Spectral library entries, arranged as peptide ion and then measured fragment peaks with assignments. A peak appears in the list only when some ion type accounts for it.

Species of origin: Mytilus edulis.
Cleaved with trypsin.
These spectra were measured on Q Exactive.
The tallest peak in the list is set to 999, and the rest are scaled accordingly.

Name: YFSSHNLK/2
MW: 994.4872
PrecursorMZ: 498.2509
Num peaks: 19
84.081 219 K-NH3 immonium
86.097 355 L/I immonium
110.071 240 H immonium
120.080 358 F immonium
129.102 293 y1-H2O
130.086 84 y1-NH3
136.075 999 Y immonium
147.112 151 y1
252.108 56 internal-HN
283.143 391 a2
311.138 43 b2
312.130 52 internal-SSH
374.238 91 y3
426.170 113 internal-SSHN
511.298 38 y4
598.330 60 y5
685.360 288 y6
832.421 87 y7
849.382 37 b7
Chance of being right: 99%

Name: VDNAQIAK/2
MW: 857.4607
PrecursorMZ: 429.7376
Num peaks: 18
72.081 999 V immonium
84.081 81 K-NH3 immonium
86.097 65 L/I immonium
101.071 47 Q immonium
129.102 126 y1-H2O
130.086 54 y1-NH3
147.112 97 y1
187.107 79 a2
200.103 31 internal-AQ
215.102 63 b2
218.150 44 y2
230.076 33 internal-DN
301.114 51 internal-DNA
314.145 58 internal-NAQ
331.233 46 y3
530.328 38 y5
644.368 72 y6
759.403 97 y7
Chance of being right: 99%

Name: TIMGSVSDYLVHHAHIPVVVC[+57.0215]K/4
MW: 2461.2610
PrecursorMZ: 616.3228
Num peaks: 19
187.144 999 a2
189.069 74 internal-MG
197.128 92 b2-H2O
215.139 260 b2
258.089 113 internal-MGS-H2O
276.101 122 internal-MGS
296.197 149 internal-PVV
307.143 358 y2
351.204 97 y6++
406.211 176 y3
505.279 137 y4
648.851 76 y11++
698.381 59 y12++
701.401 554 y6
836.470 105 y14++
893.979 60 y15++
937.491 246 y16++
951.547 55 y8
1022.576 59 y9
Chance of being right: 99%

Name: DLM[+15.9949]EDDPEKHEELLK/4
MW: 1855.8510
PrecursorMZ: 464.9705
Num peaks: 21
129.102 347 y1-H2O
130.086 233 y1-NH3
147.112 303 y1
199.107 78 internal-PE-CO
201.123 999 a2
227.102 99 internal-PE
229.117 136 b2
260.196 167 y2
267.108 71 internal-HE
355.198 75 internal-PEK
373.279 75 y3
374.877 212 y9+++
384.716 190 y6++
502.322 96 y4
507.138 71 internal-M[+15.9949]EDD
509.234 84 internal-HEEL
561.810 280 y9++
619.324 74 y10++
631.366 174 y5
768.423 225 y6
896.519 71 y7
Chance of being right: 99%